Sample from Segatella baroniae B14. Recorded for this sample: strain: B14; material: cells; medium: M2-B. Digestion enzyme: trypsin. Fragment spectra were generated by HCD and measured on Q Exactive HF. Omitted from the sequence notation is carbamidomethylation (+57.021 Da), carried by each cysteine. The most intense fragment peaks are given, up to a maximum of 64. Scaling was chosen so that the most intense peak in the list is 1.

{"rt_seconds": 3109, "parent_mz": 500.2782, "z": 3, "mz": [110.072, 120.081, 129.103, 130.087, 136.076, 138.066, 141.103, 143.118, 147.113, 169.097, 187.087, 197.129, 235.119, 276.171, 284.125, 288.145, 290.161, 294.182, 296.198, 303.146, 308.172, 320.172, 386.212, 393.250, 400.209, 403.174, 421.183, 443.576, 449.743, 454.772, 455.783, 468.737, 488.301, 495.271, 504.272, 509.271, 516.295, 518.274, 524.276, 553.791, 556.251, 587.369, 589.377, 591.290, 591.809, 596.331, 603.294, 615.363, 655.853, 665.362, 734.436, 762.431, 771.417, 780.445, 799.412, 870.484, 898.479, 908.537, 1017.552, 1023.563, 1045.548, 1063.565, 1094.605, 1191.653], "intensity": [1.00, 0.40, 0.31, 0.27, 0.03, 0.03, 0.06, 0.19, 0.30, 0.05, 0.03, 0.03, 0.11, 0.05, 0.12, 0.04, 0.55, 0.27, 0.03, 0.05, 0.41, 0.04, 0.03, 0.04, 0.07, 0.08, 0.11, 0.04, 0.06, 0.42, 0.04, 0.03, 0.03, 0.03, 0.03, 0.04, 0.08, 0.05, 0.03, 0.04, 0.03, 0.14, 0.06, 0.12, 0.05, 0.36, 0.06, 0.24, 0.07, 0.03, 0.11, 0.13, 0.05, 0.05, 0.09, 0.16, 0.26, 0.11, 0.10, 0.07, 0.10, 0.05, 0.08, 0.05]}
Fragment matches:
mz,ion
110.072,immonium H
120.081,immonium F
129.103,y1-H2O
130.087,y1-NH3
136.076,immonium Y
141.103,internal PA-CO
143.118,a2
147.113,y1
169.097,internal PA
197.129,y3^2
235.119,internal HP
276.171,y2-H2O
284.125,internal PAD
290.161,b3-H2O
294.182,y2
296.198,internal PVV
308.172,b3
320.172,internal YR
393.250,y3
421.183,internal HPAD
443.576,y11^3
454.772,y7^2
516.295,internal YRPV
553.791,b10^2
589.377,y5
591.290,b6
596.331,y10^2
603.294,internal PADYR
655.853,y11-H2O^2
908.537,y7
1023.563,y8
1094.605,y9
1191.653,y10
Proposed sequence: GIHPADYRPVVFK
P(correct): 99%
Runners-up: -
Molecular formula: C71H107N19O17
Calculated mass: 1497.8092 Da
Intensity explained: 72%
Cleavages seen: 9 of 12
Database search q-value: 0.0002
Organism: Segatella baroniae
Order not shown by the fragments: G1-I2, Y7-R8, P9-V10